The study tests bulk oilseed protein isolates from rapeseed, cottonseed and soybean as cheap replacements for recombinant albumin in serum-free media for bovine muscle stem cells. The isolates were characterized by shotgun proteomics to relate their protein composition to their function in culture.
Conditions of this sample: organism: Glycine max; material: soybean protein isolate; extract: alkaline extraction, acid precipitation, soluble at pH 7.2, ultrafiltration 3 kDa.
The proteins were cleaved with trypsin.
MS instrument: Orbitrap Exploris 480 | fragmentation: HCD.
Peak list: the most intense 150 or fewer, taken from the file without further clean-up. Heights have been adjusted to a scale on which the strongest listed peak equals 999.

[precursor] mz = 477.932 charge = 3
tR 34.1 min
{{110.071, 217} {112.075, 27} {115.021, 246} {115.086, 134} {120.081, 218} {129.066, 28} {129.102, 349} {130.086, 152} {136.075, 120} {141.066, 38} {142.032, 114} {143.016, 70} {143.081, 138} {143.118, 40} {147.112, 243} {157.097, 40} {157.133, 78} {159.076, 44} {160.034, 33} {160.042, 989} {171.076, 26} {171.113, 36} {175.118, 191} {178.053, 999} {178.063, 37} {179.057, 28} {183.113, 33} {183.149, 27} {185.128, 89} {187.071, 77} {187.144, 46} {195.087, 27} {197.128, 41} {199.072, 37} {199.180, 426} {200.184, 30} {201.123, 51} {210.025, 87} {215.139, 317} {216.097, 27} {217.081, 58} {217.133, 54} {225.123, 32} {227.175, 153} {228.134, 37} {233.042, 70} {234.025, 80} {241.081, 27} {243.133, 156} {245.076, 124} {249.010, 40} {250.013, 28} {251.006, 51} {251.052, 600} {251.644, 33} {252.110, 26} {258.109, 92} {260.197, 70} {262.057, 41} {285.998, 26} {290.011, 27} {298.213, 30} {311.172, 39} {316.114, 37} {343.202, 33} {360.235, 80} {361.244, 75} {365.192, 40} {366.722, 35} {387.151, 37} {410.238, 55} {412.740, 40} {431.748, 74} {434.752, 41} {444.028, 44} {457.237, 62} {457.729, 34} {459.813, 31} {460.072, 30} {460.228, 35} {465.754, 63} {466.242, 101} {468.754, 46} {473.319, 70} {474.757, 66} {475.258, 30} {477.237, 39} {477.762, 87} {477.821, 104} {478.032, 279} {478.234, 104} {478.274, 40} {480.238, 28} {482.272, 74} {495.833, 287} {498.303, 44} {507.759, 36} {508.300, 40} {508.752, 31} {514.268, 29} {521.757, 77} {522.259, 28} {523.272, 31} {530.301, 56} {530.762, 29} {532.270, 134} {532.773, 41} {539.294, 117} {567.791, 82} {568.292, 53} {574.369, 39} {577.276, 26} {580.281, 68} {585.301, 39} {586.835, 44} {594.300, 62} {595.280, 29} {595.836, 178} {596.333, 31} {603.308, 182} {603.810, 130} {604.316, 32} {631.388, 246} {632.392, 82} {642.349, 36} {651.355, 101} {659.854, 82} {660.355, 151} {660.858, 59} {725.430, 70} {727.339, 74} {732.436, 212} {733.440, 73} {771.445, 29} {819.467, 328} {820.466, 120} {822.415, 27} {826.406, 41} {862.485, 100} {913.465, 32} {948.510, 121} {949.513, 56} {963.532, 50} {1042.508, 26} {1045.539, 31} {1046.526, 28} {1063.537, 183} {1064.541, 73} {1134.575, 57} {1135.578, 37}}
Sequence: ILAADESTGTIGKR
How sure: 99%
PTMs: none | Elemental formula: C60H106N18O22 | Intensity explained: 28% | Backbone bonds with an ion: 12 of 13 | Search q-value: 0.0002 | Neutral mass: 1430.774 Da | Cleavage: one end was not made by the enzyme | Order not fixed by the main ion series: G12-K13
Explained peaks: 175.118: y1 +R, 360.235: y3 +GK, 473.319: y4 +I, 574.369: y5 +T, 631.388: y6 +G, 732.436: y7 +T, 366.722: y7^2, 819.467: y8 +S, 410.238: y8^2, 948.510: y9 +E, 474.757: y9^2, 1063.537: y10 +D, 532.270: y10^2, 1134.575: y11 +A, 567.791: y11^2, 603.308: y12^2 +A, 659.854: y13^2 +L, 227.175: b2 +IL, 298.213: b3 +A, 465.754: y9-H2O^2, 466.242: y9-NH3^2, 523.272: y10-H2O^2, 594.300: y12-H2O^2, 199.180: a2, 258.109: int AAD, 316.114: int ADE, 387.151: int AADE, 200.184: a2 iso1, 475.258: y9^2 iso1, 532.773: y10^2 iso1, 568.292: y11^2 iso1, 603.810: y12^2 iso1, 604.316: y12^2 iso2, 632.392: y6 iso1, 733.440: y7 iso1, 820.466: y8 iso1, 949.513: y9 iso1, 1064.541: y10 iso1, 1135.578: y11 iso1